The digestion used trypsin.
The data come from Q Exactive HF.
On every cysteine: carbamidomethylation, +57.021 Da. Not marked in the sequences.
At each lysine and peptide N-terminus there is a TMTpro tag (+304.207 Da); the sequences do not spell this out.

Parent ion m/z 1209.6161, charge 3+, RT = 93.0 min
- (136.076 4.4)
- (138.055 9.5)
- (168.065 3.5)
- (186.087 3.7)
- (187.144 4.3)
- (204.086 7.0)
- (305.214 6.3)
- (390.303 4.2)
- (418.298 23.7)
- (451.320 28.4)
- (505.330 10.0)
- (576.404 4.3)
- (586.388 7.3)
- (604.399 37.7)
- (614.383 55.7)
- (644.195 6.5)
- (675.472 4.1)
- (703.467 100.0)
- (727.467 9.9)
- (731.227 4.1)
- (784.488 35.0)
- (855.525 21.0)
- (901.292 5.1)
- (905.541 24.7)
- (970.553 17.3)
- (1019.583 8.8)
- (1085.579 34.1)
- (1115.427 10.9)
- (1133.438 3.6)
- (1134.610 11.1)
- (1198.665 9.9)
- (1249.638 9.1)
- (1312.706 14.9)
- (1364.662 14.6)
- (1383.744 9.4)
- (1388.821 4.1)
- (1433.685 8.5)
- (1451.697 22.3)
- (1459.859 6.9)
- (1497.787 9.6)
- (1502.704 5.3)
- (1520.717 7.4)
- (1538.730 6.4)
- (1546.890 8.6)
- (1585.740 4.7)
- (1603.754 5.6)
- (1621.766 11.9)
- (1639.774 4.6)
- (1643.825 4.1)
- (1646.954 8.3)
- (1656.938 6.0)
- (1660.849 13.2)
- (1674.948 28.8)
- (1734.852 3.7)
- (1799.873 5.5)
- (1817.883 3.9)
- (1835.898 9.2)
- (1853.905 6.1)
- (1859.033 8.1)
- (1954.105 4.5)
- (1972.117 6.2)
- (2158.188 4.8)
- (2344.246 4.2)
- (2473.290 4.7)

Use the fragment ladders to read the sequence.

The precursor sits at m/z 1209.6161 with charge 3+, so the neutral mass is 3625.826 Da.

From the C-terminus, the y series, with water plus one proton (19.018) as its origin:
y1 451.320: +432.302 = K(+304.21)
y2 614.383: +163.063 = Y
y3 727.467: +113.084 = L/I
y4 784.488: +57.021 = G
y5 855.525: +71.037 = A
y6 970.553: +115.028 = D
y7 1085.579: +115.026 = D
y8 1198.665: +113.086 = L/I
y9 1312.706: +114.041 = N
y10 1383.744: +71.038 = A
y11 1497.787: +114.043 = N
y12 1660.849: +163.062 = Y
The gap from the last y ion to the whole peptide (MH+) is 1965.98, which corresponds to a stretch of undetermined residues

b series, N-terminal residue first, counted from a proton (1.007):
b1 418.298: +417.291 = L/I with the terminal +304.21
b2 505.330: +87.032 = S
b3 604.399: +99.069 = V
b4 703.467: +99.068 = V
b? 905.541: +202.074 = a gap, perhaps A + M, or D + S
b? 1019.583: +114.042 = N
b? 1134.610: +115.027 = D
b? 1249.638: +115.028 = D
b? 1364.662: +115.024 = D
b? 1451.697: +87.035 = S
b? 1538.730: +87.033 = S
b? 1639.774: +101.044 = T
b? 1853.905: +214.131 = a gap, perhaps L/I + T

Between the cleavages of b 1853.905 and y 1660.849, by the precursor mass: 113.09 = L/I

What the steps support is LSVV[202.074 Da]NDDDSST[214.131 Da]LYNANLDDAGLYK; they leave the rest open. Read L as L or I.

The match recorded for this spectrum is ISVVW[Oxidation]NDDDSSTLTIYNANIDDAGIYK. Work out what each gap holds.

W[Oxidation] accounts for the 202.074 gap (calc. 202.074).
LT accounts for the 214.131 gap (calc. 214.132).
The whole peptide comes to 3625.828 Da, against 3625.826 measured.

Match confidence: probable, 90%
What each peak is: y1 = 451.32, y2 = 614.38, y3 = 727.47, y4 = 784.49, y5 = 855.53, y6 = 970.55, y7 = 1085.58, y8 = 1198.67, y9 = 1312.71, y10 = 1383.74, y11 = 1497.79, y12 = 1660.85, b1 = 418.30, b2 = 505.33, b3 = 604.40, b4 = 703.47, b5 = 905.54, b6 = 1019.58, b7 = 1134.61, b8 = 1249.64, b9 = 1364.66, b10 = 1451.70, b11 = 1538.73, b12 = 1639.77, b14 = 1853.91, y12-NH3 = 1643.83, b3-H2O = 586.39, b10-H2O = 1433.69, b11-H2O = 1520.72, b12-H2O = 1621.77, b13-H2O = 1734.85, b14-H2O = 1835.90, a1 = 390.30, a3 = 576.40, a4 = 675.47, internal NA = 186.09, imm(Y) = 136.08, cleaved tag = 305.21